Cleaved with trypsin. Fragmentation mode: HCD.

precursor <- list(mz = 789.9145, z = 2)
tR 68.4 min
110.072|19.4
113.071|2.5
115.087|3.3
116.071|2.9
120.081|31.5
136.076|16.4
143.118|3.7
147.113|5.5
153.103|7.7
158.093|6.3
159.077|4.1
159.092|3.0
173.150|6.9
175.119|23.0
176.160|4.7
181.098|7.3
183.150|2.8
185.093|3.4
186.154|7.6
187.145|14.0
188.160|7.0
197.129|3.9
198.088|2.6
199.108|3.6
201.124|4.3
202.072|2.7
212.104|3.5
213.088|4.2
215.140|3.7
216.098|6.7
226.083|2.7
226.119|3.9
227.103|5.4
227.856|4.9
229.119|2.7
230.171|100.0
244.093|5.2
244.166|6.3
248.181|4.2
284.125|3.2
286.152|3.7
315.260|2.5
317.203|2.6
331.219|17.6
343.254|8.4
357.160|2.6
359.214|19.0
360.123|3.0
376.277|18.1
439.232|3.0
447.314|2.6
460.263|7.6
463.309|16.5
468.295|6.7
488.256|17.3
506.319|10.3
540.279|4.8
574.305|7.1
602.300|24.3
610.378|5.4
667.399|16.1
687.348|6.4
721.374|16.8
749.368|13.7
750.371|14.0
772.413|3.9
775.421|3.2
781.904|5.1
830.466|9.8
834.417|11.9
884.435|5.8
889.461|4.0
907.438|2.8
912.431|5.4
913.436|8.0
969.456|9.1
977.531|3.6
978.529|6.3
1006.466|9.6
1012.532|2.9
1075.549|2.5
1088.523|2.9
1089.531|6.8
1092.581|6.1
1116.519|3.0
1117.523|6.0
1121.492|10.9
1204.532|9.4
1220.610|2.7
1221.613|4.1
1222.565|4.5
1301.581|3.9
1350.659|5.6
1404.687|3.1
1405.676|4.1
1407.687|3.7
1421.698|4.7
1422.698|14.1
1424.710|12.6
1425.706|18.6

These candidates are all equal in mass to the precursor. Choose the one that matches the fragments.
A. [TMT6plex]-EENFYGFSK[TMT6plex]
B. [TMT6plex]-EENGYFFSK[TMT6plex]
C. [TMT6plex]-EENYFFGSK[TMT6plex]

A

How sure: secure, 99%
Ions assigned: 376.277 is y1, 463.309 is y2, 610.378 is y3, 667.399 is y4, 830.466 is y5, 977.531 is y6, 1220.610 is y8, 359.214 is b1, 488.256 is b2, 602.300 is b3, 749.368 is b4, 912.431 is b5, 969.456 is b6, 1116.519 is b7, 331.219 is a1, 460.263 is a2, 574.305 is a3, 721.374 is a4, 884.435 is a5, 1088.523 is a7, 120.081 is imm. F, 136.076 is imm. Y, 230.171 is whole tag